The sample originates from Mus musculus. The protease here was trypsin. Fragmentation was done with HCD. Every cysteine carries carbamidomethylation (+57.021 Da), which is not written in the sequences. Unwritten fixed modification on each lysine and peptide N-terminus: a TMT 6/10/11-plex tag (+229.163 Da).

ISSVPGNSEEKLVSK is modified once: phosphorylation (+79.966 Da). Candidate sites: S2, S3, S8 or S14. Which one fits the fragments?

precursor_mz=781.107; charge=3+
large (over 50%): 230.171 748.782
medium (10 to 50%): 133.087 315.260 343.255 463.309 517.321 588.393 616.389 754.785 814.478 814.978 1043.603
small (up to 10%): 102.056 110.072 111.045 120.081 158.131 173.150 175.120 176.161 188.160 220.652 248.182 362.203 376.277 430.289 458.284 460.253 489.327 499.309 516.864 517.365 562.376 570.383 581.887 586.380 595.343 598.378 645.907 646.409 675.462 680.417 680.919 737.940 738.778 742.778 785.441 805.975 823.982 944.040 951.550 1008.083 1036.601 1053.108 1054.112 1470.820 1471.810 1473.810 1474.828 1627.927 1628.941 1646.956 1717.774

The modification is assigned to S8: ISSVPGNS(ph)EEKLVSK. For b3 at 517.321 and b4 at 616.389, S8 gives a match and placement on S3 gives none. S8 fits b2 at 430.289, b3 at 517.321 and b4 at 616.389; the alternative, S2, fails to. Modification at S8 explains y2 at 463.309, y3 at 562.376 and y4 at 675.462; modification at S14 does not.

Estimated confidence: secure, 99%
Identified fragments: 376.277 [y1], 463.309 [y2], 562.376 [y3], 675.462 [y4], 516.864 [y5++], 645.907 [y7++], 343.255 [b1], 430.289 [b2], 517.321 [b3], 616.389 [b4], 680.417 [y8-H3PO4++], 814.478 [y11-H3PO4++], 499.309 [b3-H2O], 598.378 [b4-H2O], 315.260 [a1], 489.327 [a3], 588.393 [a4], 102.056 [immonium E], 230.171 [cleaved tag], 646.409 [y7++ isotope], 680.919 [y8-H3PO4++ isotope]